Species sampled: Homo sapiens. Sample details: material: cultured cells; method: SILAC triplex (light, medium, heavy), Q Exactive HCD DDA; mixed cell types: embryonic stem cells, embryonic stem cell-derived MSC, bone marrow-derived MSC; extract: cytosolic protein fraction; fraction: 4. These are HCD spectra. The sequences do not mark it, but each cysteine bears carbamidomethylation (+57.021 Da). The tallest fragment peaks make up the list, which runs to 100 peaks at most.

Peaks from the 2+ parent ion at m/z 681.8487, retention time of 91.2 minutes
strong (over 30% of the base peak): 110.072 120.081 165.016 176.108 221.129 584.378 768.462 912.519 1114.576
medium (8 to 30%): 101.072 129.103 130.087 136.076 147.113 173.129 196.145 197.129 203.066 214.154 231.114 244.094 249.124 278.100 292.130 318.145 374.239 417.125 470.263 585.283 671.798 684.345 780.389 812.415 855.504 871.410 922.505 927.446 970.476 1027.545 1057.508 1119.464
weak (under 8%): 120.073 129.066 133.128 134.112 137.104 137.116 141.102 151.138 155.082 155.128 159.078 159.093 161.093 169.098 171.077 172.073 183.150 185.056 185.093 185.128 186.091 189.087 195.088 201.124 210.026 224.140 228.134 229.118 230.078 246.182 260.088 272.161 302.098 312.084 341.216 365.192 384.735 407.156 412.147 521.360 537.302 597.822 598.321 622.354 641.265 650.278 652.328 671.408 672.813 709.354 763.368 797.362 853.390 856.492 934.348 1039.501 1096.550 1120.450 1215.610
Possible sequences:
1) FTSDGSPSPLGGIK, probability 0.99
Modified residues: none; Monoisotopic mass: 1361.6827 Da; Mass error: +0.1 ppm; Source protein: 5'-3' exoribonuclease 2 (XRN2, Q9H0D6); Residues: 480-493; Neutral mass: 1361.683 Da
Assignments:
120.081: imm(F)
129.103: y1-18
130.087: y1-17
147.113: y1
161.093: int(TS-28)
171.077: int(TS-18)
185.056: int(SD-18)
185.093: int(SP)
189.087: int(TS)
203.066: int(SD)
221.129: a2
228.134: int(LGG)
231.114: b2-18
249.124: b2
260.088: int(SDG)
318.145: b3-18
341.216: int(LGGI)
374.239: y4
384.735: y8^2
584.378: y6
671.408: y7
768.462: y8
855.504: y9
912.519: y10
1027.545: y11
1114.576: y12